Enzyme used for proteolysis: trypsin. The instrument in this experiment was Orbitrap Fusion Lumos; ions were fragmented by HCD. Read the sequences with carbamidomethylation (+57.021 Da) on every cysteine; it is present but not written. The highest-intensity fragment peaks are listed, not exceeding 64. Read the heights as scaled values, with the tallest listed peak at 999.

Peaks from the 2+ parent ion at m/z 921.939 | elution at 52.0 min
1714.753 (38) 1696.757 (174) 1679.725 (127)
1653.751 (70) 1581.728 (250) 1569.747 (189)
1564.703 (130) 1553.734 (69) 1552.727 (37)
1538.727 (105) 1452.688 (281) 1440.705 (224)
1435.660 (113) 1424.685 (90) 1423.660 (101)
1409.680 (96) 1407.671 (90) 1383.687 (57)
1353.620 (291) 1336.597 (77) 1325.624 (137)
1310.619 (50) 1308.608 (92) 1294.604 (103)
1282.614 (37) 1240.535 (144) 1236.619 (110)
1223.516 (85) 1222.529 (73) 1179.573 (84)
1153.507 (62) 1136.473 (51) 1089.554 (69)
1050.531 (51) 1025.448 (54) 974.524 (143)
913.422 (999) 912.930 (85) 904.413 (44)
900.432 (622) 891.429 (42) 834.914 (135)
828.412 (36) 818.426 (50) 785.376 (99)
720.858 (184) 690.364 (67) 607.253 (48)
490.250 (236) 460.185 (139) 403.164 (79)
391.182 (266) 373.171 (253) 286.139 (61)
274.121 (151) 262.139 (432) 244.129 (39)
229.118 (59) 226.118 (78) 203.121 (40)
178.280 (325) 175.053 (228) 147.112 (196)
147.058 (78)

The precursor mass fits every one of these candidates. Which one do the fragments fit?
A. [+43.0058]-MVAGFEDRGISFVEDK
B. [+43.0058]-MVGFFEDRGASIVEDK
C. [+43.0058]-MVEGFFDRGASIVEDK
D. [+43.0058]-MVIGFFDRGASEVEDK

Option C, [+43.0058]-MVEGFFDRGASIVEDK.

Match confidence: 90%
Interpreted peaks: 147.058: a1 | 147.112: y1 | 175.053: b1 | 229.118: int VE | 244.129: y2-H2O | 262.139: y2 | 274.121: b2 | 286.139: int VEG | 373.171: y3-H2O | 391.182: y3 | 403.164: b3 | 460.185: b4 | 490.250: y4 | 607.253: b5 | 690.364: y6 | 720.858: y13++ | 785.376: y14++ | 818.426: y8 | 834.914: y15++ | 912.930: parent-H2O++ | 913.422: parent-NH3++ | 974.524: y9 | 1025.448: b8 | 1089.554: y10 | 1136.473: b10-NH3 | 1153.507: b10 | 1222.529: b11-H2O | 1223.516: b11-NH3 | 1236.619: y11 | 1240.535: b11 | 1325.624: a12 | 1336.597: b12-NH3 | 1353.620: b12 | 1383.687: y12 | 1435.660: b13-NH3 | 1440.705: y13 | 1452.688: b13 | 1552.727: y14-NH3 | 1553.734: a14 | 1564.703: b14-NH3 | 1569.747: y14 | 1581.728: b14 | 1679.725: b15-NH3 | 1696.757: b15